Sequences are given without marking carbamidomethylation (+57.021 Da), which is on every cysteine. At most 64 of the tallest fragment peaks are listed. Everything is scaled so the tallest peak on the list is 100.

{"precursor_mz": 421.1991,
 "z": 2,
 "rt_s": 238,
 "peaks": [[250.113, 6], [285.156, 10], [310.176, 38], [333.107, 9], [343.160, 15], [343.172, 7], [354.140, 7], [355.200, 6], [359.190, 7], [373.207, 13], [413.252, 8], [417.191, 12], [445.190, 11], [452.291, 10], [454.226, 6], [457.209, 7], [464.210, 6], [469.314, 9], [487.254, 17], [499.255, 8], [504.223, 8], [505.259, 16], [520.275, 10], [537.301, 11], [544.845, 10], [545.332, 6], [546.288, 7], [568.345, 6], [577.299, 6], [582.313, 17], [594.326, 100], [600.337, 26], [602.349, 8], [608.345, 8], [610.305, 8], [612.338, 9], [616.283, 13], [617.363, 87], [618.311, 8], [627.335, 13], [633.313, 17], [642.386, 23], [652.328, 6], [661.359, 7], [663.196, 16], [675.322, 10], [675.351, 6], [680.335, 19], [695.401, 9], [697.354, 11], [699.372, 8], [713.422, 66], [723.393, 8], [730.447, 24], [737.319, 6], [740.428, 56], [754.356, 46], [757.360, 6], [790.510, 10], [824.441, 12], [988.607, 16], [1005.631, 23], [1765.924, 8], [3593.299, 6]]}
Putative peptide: SCGNIYK (firm)
Modifications: only the fixed ones
Error: +4.3 ppm
Cleavages seen: 4 of 6
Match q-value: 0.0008
Matched peaks: GNI internal (285.156), y2 (310.176), y4-NH3 (520.275), y4 (537.301), y5-NH3 (577.299), y5 (594.326), y6-NH3 (737.319), y6 (754.356)

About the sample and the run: The specimen is from Adineta vaga. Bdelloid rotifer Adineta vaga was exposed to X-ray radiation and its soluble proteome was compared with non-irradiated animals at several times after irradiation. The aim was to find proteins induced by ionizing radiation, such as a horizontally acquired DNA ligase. Sample details: material: whole animal soluble protein extract. The digest was prepared with trypsin. Source instrument: timsTOF Pro.